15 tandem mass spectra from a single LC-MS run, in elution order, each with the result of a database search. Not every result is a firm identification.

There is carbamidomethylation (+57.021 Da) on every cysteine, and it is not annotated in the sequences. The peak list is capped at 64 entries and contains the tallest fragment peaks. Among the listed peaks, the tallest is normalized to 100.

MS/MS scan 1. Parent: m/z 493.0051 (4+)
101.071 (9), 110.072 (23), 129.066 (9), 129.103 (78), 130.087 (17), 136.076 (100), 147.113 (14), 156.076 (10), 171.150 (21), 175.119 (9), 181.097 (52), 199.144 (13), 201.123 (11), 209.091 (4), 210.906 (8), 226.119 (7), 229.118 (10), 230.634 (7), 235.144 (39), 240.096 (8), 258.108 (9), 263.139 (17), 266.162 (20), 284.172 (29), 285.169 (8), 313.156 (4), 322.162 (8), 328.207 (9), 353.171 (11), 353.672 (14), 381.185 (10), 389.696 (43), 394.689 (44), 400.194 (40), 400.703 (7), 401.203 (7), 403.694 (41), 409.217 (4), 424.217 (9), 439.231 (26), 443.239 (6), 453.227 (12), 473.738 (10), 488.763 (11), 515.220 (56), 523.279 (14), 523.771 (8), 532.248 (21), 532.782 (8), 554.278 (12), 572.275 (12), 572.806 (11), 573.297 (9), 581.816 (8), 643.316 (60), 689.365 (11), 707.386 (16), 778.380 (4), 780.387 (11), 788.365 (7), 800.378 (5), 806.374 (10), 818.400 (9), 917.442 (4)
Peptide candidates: no reliable match

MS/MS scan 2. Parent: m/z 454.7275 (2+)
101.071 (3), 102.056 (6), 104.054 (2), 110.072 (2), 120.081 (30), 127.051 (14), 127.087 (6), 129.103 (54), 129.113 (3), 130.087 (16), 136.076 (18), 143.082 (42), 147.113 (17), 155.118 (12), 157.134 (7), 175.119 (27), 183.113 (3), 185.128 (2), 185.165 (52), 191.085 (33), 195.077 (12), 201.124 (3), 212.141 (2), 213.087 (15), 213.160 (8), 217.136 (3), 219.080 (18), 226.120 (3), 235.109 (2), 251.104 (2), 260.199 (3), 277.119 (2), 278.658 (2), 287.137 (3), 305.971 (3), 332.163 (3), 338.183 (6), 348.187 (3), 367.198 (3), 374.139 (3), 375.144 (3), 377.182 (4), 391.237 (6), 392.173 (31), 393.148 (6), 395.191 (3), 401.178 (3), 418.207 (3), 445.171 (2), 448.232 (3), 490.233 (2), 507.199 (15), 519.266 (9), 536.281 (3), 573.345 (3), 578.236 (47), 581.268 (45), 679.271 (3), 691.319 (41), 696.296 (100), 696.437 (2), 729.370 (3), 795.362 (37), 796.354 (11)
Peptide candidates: {"IVDYNER": "90%"}
Fragment assignments: 102.056 = imm E | 129.113 = imm R | 136.076 = imm Y | 175.119 = y1 | 185.165 = a2 | 213.160 = b2 | 287.137 = y2-NH3 | 401.178 = y3-NH3 | 418.207 = y3 | 581.268 = y4 | 679.271 = y5-NH3 | 696.296 = y5 | 795.362 = y6
Looks chimeric with: SMIADGCR, 2+, precursor 455.20. Ions: 219.080 = b2 | 332.163 = b3 | 392.173 = y3 | 507.199 = y4 | 578.236 = y5 | 691.319 = y6

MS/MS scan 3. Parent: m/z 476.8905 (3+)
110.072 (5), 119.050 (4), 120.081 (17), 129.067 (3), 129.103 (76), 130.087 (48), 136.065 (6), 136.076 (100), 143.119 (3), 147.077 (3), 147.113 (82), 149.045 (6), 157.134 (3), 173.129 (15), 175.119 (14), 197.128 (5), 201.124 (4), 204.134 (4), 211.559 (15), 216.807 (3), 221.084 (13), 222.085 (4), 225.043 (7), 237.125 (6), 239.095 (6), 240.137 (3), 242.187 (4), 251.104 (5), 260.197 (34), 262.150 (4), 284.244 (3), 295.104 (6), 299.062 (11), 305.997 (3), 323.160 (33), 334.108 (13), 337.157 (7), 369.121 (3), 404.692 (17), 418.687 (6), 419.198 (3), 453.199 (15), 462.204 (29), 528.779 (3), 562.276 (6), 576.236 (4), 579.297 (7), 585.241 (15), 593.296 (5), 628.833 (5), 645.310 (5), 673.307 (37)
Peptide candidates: {"YDRTHYSMDIK": "80%"}
Fragment assignments: 110.072 = imm H | 129.103 = y1-H2O | 130.087 = y1-NH3 | 136.076 = imm Y | 147.113 = y1 | 242.187 = y2-H2O | 251.104 = a2 | 260.197 = y2 | 334.108 = internal-SMD | 337.157 = b5++ | 418.687 = b6++ | 453.199 = b7-H2O++ | 462.204 = b7++ | 576.236 = b9-H2O++ | 585.241 = b9++ | 593.296 = y5 | 645.310 = a5 | 673.307 = b5

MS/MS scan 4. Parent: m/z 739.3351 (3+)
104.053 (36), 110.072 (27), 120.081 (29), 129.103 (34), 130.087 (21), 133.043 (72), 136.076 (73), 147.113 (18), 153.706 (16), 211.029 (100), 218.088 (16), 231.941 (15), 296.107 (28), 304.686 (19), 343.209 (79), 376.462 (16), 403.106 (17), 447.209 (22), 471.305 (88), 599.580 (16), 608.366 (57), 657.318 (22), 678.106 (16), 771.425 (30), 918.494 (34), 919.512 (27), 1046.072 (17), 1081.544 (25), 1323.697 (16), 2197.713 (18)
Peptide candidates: {"MDCNDEKELYFYHKPAR": "90%"}
Fragment assignments: 104.053 = imm M | 110.072 = imm H | 120.081 = imm F | 133.043 = imm C(cam) | 136.076 = imm Y | 304.686 = y5++ | 343.209 = y3 | 471.305 = y4 | 608.366 = y5 | 657.318 = y15+++ | 771.425 = y6 | 918.494 = y7 | 1081.544 = y8 | 1323.697 = y10

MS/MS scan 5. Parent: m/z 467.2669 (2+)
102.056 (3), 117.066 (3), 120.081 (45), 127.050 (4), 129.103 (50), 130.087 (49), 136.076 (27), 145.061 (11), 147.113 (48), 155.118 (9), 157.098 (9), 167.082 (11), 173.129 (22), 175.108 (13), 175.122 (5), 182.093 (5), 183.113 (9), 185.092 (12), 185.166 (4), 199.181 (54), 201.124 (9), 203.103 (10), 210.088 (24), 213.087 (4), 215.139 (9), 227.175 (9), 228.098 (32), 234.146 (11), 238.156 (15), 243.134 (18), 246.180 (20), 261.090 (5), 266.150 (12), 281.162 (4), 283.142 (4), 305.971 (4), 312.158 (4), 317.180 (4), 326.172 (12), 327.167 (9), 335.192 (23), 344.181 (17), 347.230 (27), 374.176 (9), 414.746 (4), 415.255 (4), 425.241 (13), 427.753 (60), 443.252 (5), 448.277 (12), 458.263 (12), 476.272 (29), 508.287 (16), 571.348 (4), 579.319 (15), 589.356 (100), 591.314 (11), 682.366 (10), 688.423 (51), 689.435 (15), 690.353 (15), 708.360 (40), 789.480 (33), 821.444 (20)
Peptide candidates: {"TDKIELSK": "90%"}
Fragment assignments: 102.056 = imm E | 129.103 = y1-H2O | 130.087 = y1-NH3 | 147.113 = y1 | 234.146 = y2 | 317.180 = a3 | 327.167 = b3-H2O | 347.230 = y3 | 443.252 = internal-IELS | 458.263 = b4 | 476.272 = y4 | 571.348 = y5-H2O | 589.356 = y5

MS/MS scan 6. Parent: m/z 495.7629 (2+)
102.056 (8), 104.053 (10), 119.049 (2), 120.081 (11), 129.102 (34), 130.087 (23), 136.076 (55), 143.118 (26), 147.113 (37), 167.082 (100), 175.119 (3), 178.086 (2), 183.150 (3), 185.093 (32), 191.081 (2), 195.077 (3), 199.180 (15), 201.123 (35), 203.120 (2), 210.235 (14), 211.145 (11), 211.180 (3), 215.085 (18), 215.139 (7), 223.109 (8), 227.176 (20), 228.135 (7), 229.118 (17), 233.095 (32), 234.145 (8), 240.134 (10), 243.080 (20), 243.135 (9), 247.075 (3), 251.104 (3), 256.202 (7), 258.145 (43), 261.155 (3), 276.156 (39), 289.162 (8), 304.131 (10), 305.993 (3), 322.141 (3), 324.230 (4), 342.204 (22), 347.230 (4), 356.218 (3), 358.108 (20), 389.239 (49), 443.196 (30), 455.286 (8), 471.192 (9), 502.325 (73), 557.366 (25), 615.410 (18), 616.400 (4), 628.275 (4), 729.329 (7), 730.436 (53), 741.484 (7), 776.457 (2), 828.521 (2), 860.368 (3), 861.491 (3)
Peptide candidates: {"EMDILLEK": "99%"}
Fragment assignments: 102.056 = a1 | 104.053 = imm M | 129.102 = y1-H2O | 130.087 = y1-NH3 | 147.113 = y1 | 199.180 = internal-IL-CO | 201.123 = internal-DI-CO | 215.139 = internal-LE-CO | 227.176 = internal-IL | 229.118 = internal-DI | 233.095 = a2 | 243.080 = b2-H2O | 243.135 = internal-LE | 247.075 = internal-MD | 258.145 = y2-H2O | 276.156 = y2 | 342.204 = internal-DIL | 356.218 = internal-LLE | 358.108 = b3-H2O | 389.239 = y3 | 455.286 = internal-DILL | 471.192 = b4-H2O | 502.325 = y4 | 615.410 = y5 | 730.436 = y6
Looks chimeric with: YSAIPIISK, 2+, precursor 496.30. Ions: 234.145 = y2 | 251.104 = b2 | 322.141 = b3 | 347.230 = y3 | 557.366 = y5 | 741.484 = y7 | 828.521 = y8

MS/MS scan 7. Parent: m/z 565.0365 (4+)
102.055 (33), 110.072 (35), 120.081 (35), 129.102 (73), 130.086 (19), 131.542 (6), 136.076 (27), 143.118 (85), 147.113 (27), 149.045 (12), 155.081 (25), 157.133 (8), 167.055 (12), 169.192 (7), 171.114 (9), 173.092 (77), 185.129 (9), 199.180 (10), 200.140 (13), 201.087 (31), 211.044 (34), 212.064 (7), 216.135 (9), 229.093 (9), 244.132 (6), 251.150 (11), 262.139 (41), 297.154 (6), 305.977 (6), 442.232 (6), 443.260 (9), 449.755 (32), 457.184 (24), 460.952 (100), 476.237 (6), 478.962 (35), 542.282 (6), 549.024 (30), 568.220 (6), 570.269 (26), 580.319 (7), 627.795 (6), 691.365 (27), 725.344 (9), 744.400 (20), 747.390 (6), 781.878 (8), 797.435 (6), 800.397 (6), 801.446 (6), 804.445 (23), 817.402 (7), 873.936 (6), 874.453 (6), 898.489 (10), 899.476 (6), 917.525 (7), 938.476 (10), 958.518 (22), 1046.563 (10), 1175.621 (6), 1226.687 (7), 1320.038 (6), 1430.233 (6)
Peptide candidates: unknown

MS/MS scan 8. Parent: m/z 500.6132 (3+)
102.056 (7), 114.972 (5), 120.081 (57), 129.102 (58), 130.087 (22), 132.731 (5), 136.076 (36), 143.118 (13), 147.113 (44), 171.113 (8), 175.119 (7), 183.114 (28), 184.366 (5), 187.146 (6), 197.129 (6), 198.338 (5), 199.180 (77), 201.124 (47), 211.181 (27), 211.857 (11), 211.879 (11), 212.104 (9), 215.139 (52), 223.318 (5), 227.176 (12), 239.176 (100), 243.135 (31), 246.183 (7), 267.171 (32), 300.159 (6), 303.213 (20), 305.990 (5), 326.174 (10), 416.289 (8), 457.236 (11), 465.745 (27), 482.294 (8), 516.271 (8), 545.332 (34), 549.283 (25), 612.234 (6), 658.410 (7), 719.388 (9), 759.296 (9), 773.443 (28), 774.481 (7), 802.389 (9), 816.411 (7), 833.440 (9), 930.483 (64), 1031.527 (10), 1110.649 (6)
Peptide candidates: {"IIEITPNGIMDRK": "99%"}
Fragment assignments: 102.056 = imm E | 129.102 = y1-H2O | 130.087 = y1-NH3 | 147.113 = y1 | 199.180 = a2 | 227.176 = b2 | 303.213 = y2 | 457.236 = y8-NH3++ | 465.745 = y8++ | 516.271 = y9++ | 549.283 = y4 | 719.388 = y6 | 816.411 = y7-NH3 | 833.440 = y7 | 930.483 = y8 | 1031.527 = y9

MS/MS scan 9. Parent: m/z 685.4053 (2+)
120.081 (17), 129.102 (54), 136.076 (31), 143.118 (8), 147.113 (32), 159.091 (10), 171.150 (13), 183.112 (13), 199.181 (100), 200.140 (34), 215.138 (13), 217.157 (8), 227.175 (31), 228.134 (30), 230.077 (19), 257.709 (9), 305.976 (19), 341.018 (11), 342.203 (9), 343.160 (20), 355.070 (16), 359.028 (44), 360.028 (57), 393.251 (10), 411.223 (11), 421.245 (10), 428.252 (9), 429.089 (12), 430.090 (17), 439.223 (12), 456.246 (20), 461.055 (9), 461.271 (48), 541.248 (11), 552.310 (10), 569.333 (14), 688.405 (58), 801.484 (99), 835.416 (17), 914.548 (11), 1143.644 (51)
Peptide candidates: {"LIDNIINISQVK": "98%"}
Fragment assignments: 129.102 = y1-H2O | 147.113 = y1 | 199.181 = a2 | 200.140 = internal-NI-CO | 227.175 = b2 | 228.134 = internal-NI | 230.077 = internal-DN | 342.203 = b3 | 343.160 = internal-IDN | 428.252 = a4 | 439.223 = b4-NH3 | 456.246 = b4 | 461.271 = y4 | 552.310 = b5-NH3 | 569.333 = b5 | 688.405 = y6 | 801.484 = y7 | 1143.644 = y10

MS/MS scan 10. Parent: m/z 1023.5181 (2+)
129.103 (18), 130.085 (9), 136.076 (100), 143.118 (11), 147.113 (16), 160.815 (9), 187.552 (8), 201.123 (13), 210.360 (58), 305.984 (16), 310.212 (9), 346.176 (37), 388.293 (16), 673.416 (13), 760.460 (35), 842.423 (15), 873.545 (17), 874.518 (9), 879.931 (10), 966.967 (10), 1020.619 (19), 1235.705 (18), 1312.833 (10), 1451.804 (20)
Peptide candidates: {"ISYACSENTFLSGLDKLK": "99%"}
Fragment assignments: 129.103 = y1-H2O | 130.085 = y1-NH3 | 136.076 = imm Y | 147.113 = y1 | 201.123 = b2 | 346.176 = b3-H2O | 388.293 = y3 | 673.416 = y6 | 760.460 = y7 | 873.545 = y8 | 966.967 = y17++ | 1020.619 = y9 | 1235.705 = y11

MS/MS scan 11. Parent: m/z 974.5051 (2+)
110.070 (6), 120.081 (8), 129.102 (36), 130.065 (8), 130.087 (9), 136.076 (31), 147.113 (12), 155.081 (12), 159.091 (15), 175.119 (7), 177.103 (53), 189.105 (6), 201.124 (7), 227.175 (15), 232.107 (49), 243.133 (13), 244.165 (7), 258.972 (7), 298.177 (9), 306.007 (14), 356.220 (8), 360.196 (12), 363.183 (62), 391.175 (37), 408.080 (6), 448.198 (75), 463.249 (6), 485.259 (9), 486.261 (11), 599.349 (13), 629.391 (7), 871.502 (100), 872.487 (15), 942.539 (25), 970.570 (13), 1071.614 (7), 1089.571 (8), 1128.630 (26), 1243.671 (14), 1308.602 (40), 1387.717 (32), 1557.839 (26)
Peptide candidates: unidentified

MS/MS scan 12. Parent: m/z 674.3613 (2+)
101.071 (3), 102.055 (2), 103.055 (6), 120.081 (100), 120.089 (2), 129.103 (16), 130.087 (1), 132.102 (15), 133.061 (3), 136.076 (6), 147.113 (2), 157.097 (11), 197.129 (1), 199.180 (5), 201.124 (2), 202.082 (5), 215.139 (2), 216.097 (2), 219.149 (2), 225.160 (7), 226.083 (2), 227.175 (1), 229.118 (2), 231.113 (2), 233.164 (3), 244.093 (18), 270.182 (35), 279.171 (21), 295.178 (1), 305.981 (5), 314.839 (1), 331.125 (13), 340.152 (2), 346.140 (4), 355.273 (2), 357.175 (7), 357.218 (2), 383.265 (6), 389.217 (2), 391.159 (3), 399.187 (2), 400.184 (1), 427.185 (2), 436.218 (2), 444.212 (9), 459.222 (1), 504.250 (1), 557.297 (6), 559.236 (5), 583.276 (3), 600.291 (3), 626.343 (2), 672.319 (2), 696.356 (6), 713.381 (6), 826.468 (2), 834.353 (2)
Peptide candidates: {"GVLISNEIDQFI": "95%"}
Fragment assignments: 101.071 = imm Q | 102.055 = imm E | 120.081 = imm F | 129.103 = a2 | 132.102 = y1 | 157.097 = b2 | 199.180 = internal-LI-CO | 201.124 = internal-IS | 202.082 = internal-SN | 216.097 = internal-NE-CO | 226.083 = internal-NE-H2O | 227.175 = internal-LI | 229.118 = internal-ID | 244.093 = internal-NE | 270.182 = b3 | 279.171 = y2 | 331.125 = internal-SNE | 355.273 = a4 | 357.175 = internal-NEI | 383.265 = b4 | 389.217 = y3-H2O | 391.159 = internal-DQF | 444.212 = internal-ISNE | 504.250 = y4-H2O | 696.356 = b7-NH3 | 713.381 = b7 | 826.468 = b8

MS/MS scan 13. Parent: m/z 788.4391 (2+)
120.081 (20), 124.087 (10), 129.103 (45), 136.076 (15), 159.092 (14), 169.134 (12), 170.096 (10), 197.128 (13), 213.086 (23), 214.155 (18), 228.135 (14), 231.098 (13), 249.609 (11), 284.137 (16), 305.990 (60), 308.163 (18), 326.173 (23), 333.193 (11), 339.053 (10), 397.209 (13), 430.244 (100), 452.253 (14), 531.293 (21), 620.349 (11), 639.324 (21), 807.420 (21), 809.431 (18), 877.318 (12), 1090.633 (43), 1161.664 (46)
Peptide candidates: {"ETLAAGLIYLTPWK": "90%"}
Fragment assignments: 129.103 = y1-H2O | 136.076 = imm Y | 159.092 = imm W | 213.086 = b2-H2O | 231.098 = b2 | 284.137 = internal-PW | 326.173 = b3-H2O | 333.193 = y2 | 397.209 = b4-H2O | 430.244 = y3 | 452.253 = y7-NH3++ | 531.293 = y4 | 1090.633 = y9 | 1161.664 = y10

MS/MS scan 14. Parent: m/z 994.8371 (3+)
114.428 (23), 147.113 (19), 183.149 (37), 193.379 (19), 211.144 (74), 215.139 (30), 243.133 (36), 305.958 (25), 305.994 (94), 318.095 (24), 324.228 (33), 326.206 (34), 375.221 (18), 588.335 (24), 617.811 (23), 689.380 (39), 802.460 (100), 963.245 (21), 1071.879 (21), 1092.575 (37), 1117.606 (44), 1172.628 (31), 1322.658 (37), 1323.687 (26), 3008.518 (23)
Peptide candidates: {"EIIDITHNGVTEISDDLDSILTNVVEK": "90%"}
Fragment assignments: 147.113 = y1 | 215.139 = a2 | 243.133 = b2 | 318.095 = internal-SDD | 375.221 = y3 | 588.335 = y5 | 689.380 = y6 | 802.460 = y7 | 1092.575 = b10 | 1117.606 = y10 | 1322.658 = b12

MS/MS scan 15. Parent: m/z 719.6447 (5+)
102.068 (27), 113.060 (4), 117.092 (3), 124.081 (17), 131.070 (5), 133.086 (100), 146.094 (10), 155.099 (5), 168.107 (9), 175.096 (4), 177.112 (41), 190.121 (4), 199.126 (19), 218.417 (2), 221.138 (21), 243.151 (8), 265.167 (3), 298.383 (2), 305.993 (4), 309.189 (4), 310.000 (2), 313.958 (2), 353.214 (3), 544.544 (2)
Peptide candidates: none found

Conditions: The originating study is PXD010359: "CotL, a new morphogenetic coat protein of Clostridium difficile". Sample from Clostridioides difficile 630. The proteins underwent trypsin digestion. How were the spectra acquired? On Q Exactive HF, using HCD.